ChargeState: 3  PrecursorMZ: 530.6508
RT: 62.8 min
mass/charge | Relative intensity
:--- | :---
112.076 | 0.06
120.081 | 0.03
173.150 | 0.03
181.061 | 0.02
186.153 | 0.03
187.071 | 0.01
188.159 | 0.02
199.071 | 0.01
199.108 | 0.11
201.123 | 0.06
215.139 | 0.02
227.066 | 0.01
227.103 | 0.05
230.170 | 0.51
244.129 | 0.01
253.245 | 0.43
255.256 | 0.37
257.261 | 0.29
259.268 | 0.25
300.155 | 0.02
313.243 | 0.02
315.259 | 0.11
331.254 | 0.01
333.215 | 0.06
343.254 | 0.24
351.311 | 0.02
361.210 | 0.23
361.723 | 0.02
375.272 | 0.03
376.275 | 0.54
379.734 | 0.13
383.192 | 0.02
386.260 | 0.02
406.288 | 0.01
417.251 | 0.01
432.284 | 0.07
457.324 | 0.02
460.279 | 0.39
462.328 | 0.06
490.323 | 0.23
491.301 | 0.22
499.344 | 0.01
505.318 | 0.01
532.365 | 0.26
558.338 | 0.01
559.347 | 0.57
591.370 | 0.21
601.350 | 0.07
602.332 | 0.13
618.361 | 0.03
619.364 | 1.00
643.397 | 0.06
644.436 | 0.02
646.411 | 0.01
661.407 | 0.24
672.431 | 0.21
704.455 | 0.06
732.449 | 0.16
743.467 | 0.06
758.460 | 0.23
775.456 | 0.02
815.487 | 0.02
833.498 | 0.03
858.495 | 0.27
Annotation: 619.364 y3 | 559.347 b3 | 376.275 y1 | 230.170 intact tag | 460.279 b2 | 858.495 b6 | 361.210 b1 | 491.301 y2 | 672.431 b4 | 732.449 y4 | 602.332 y3-NH3 | 601.350 y3-H2O | 432.284 a2 | 743.467 b5 | 333.215 a1 | 644.436 a4 | 300.155 IAD internal | 187.071 AD internal
Top candidate: (tmt)-MVVIADIQDK(tmt) [very high, 99%]
Chemical formula: C65[13C]8H126N14[15N]2O20S
Theoretical neutral mass: 1588.9264 Da
Precursor mass error: +2.6 ppm
Intensity explained: 53%
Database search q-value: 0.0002
Neutral mass: 1588.931 Da
Order not fixed by the main ion series: none

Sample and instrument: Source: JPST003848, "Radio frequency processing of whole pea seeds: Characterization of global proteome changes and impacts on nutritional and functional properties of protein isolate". Species: Lathyrus oleraceus subsp. oleraceus. Sample details: material: seed protein isolate. The protease here was trypsin. MS/MS acquired on Q Exactive.